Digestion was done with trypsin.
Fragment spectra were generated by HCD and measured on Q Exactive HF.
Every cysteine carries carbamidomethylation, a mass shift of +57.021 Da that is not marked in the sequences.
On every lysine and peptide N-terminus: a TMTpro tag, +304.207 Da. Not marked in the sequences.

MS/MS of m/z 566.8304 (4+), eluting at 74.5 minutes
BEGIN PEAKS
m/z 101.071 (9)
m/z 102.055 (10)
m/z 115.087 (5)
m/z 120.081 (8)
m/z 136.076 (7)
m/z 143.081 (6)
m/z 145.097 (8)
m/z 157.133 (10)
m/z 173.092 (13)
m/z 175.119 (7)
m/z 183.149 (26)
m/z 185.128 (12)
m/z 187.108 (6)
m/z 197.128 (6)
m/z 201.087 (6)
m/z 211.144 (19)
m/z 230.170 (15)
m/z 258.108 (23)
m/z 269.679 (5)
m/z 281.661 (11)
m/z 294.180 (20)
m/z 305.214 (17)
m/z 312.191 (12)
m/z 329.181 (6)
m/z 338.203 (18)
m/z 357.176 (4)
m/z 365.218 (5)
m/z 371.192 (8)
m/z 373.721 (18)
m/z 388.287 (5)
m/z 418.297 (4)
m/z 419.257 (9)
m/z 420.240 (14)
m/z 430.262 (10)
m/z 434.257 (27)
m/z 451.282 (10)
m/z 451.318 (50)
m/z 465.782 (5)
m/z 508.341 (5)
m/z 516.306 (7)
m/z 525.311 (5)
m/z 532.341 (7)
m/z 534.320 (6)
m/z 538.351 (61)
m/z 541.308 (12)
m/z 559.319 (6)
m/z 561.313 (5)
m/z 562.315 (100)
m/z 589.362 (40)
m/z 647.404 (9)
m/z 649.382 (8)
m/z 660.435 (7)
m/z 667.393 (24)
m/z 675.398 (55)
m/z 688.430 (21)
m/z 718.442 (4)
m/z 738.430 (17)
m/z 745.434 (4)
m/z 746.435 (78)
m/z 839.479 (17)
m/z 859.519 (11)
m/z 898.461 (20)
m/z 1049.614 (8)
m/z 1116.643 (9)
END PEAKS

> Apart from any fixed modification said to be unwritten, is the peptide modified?
No, nothing to report.

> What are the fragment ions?
101.071 (imm(Q)); 102.055 (imm(E)); 115.087 (AA-CO internal); 143.081 (AA internal); 145.097 (TA-CO internal); 157.133 (LA-CO internal); 173.092 (TA internal); 183.149 (PL-CO internal); 185.128 (LA internal); 197.128 (VP internal); 201.087 (AE internal); 211.144 (PL internal); 258.108 (AAD internal); 269.679 (y2 2+); 294.180 (PLT-H2O internal); 305.214 (tag ion); 312.191 (PLT internal); 357.176 (AADV internal); 371.192 (LAAD internal); 420.240 (y5 2+); 434.257 (b1); 451.318 (y1); 516.306 (y7-H2O 2+); 525.311 (y7 2+); 534.320 (a2); 538.351 (y2); 562.315 (b2); 647.404 (a3); 649.382 (y3-H2O); 667.393 (y3); 675.398 (b3); 718.442 (a4); 738.430 (y4); 746.435 (b4); 839.479 (y5); 859.519 (b5); 1049.614 (y7)

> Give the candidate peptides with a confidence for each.
EQLALAADVPLTAESK, probability 0.99

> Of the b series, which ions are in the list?
b1, b2, b3, b4 and b5.